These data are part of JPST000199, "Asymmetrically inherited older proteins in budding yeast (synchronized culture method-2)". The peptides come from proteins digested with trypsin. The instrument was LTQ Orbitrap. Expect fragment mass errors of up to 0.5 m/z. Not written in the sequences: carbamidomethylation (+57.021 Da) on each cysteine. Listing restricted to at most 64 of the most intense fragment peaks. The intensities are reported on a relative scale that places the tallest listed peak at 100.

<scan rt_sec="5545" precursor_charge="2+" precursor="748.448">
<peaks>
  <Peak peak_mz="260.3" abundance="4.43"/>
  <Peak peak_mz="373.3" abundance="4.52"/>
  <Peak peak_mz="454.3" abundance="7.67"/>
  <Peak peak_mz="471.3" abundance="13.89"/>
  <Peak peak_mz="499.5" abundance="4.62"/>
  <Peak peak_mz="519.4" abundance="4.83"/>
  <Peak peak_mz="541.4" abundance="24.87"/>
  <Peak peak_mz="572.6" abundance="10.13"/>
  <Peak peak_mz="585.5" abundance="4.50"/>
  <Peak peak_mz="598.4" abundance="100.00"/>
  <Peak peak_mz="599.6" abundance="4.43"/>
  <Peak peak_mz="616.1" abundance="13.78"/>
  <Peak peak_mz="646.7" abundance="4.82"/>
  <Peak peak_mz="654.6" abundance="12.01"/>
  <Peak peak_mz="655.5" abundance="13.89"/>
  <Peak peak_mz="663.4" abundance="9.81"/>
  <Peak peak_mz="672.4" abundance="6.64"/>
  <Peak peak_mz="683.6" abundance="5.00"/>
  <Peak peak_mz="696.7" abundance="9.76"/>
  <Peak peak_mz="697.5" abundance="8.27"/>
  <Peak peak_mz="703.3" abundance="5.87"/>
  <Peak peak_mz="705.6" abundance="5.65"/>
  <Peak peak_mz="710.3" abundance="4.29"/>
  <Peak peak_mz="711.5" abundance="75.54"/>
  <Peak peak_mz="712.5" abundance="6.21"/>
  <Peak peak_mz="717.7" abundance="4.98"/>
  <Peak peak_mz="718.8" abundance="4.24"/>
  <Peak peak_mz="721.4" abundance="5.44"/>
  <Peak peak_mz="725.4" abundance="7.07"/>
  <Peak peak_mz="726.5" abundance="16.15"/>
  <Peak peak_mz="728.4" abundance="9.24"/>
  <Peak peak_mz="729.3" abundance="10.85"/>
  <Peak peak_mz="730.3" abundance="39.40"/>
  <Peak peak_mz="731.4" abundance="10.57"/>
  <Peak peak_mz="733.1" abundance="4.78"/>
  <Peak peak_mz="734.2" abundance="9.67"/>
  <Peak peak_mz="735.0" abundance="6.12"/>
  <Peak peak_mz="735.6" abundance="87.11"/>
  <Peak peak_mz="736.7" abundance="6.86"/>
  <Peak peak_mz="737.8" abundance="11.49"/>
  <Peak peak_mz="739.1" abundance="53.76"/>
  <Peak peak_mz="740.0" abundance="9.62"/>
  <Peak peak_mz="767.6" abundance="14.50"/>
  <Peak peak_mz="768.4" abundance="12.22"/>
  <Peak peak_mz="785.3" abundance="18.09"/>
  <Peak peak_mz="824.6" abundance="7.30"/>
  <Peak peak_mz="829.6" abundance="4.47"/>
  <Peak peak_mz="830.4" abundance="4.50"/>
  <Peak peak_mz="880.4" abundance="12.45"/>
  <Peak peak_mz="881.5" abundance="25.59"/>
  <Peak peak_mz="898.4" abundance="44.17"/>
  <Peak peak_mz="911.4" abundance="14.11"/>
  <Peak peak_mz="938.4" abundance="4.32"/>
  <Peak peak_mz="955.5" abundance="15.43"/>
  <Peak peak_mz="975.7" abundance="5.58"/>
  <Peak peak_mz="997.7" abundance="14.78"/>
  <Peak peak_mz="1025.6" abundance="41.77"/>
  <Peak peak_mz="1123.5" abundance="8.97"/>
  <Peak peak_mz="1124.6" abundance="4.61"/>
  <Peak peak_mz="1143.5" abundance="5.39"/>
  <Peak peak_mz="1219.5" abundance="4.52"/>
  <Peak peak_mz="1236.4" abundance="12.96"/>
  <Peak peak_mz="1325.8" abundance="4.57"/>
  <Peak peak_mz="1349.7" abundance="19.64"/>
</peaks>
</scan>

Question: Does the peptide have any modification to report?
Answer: None.

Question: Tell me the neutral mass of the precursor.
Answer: With 1.00728 as the proton mass, (m/z − 1.00728) × 2 = 1494.881 Da.

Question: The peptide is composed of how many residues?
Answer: Peptide length = 15 residues.

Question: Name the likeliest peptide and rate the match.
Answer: AVSNVNSIIGPALIK
Match probability: 99%

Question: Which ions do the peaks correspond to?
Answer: 598.4 [y6], 711.5 [y7], 739.1 [parent-H2O 2+], 898.4 [b9], 1025.6 [y10], 881.5 [b9-NH3], 541.4 [y5], 1349.7 [b14], 785.3 [b8], 955.5 [b10], 911.4 [y9], 471.3 [b5], 1236.4 [b13], 880.4 [b9-H2O], 663.4 [y13 2+], 1123.5 [b12], 454.3 [b5-NH3], 824.6 [y8], 672.4 [b7], 712.5 [y7 M+1], 1325.8 [y13], 1219.5 [b13-NH3], 373.3 [y3], 585.5 [b6], 260.3 [y2], 938.4 [b10-NH3]

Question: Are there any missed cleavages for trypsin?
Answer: No missed sites.

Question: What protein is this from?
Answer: Enolase-related protein 1 (ERR1, P0CX10), residues 65 to 79; number of other genes with the same peptide: 1.